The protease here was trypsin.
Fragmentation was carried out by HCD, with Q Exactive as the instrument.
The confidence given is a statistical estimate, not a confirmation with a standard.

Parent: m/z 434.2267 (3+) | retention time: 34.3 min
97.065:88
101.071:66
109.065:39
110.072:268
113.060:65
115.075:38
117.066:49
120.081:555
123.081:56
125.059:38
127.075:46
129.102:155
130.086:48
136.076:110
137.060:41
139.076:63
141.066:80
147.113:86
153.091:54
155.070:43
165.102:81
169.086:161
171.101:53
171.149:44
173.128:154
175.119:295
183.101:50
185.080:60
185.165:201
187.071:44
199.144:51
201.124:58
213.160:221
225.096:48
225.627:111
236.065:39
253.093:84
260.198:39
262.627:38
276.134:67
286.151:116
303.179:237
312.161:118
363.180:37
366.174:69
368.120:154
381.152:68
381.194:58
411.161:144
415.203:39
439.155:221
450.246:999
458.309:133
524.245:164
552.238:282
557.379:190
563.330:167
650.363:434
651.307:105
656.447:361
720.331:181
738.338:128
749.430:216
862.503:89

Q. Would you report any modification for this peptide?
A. No.

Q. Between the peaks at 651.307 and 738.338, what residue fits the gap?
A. Gap of 87.031 observed, consistent with residue mass 87.032 for serine (S).

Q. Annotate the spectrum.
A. [(101.07, "immonium Q"), (110.07, "immonium H"), (120.08, "immonium F"), (173.13, "internal SI-CO"), (175.12, "y(1)"), (185.17, "internal LV-CO"), (187.07, "b(2)"), (201.12, "internal SI"), (213.16, "internal LV"), (225.10, "internal DH-CO"), (225.63, "y(3)++"), (253.09, "internal DH"), (276.13, "internal FQ"), (286.15, "y(2)-NH3"), (303.18, "y(2)"), (366.17, "internal DHL"), (368.12, "internal DDH"), (411.16, "a(4)"), (439.16, "b(4)"), (450.25, "y(3)"), (524.25, "a(5)"), (552.24, "b(5)"), (563.33, "y(4)"), (650.36, "y(5)"), (651.31, "b(6)"), (720.33, "b(7)-H2O"), (738.34, "b(7)"), (749.43, "y(6)"), (862.50, "y(7)")]

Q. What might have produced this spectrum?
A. ADDHLVSIFQR - 99%